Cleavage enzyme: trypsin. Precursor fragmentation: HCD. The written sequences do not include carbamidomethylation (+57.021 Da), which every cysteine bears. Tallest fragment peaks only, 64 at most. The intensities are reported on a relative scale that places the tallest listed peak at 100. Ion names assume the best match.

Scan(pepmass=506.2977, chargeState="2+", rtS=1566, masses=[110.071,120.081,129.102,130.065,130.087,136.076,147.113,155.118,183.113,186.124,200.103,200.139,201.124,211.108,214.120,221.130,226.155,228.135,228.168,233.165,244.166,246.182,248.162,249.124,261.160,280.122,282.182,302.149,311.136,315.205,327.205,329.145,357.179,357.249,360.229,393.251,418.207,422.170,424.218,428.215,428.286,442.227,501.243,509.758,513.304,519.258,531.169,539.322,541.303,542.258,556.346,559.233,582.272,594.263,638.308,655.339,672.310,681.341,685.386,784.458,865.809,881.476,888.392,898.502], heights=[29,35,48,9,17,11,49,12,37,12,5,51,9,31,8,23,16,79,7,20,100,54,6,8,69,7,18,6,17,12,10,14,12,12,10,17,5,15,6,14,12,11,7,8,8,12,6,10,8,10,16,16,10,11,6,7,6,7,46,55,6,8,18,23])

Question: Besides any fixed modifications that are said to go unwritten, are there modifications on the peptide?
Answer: No, none.

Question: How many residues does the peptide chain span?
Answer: Peptide length = 9 residues.

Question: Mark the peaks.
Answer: 244.166 [y2]; 228.135 [b2]; 784.458 [y7]; 200.139 [a2]; 147.113 [y1]; 129.102 [y1-H2O]; 685.386 [y6]; 211.108 [b2-NH3]; 898.502 [y8]; 282.182 [int(ALP)]; 311.136 [int(EQA-H2O)]; 130.087 [y1-NH3]; 556.346 [y5]; 226.155 [y2-H2O]; 329.145 [int(EQA)]; 428.215 [int(VEQA)]; 357.179 [int(VEQ)]; 357.249 [y3]; 428.286 [y4]; 186.124 [int(NV-CO)]; 442.227 [int(EQAL)]; 539.322 [y5-NH3]; 327.205 [b3]; 214.120 [int(NV)]; 881.476 [y8-NH3]; 655.339 [b6]; 638.308 [b6-NH3]; 200.103 [int(QA)]

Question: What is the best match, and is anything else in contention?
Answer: {"LNVEQALPK": "99%"}

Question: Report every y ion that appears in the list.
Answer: y1, y2, y3, y4, y5, y6, y7 and y8.

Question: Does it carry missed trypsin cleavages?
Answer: The peptide contains none.

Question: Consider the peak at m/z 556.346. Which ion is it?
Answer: That peak, m/z 556.346, is y5: the last 5 residues (QALPK), charge 1+.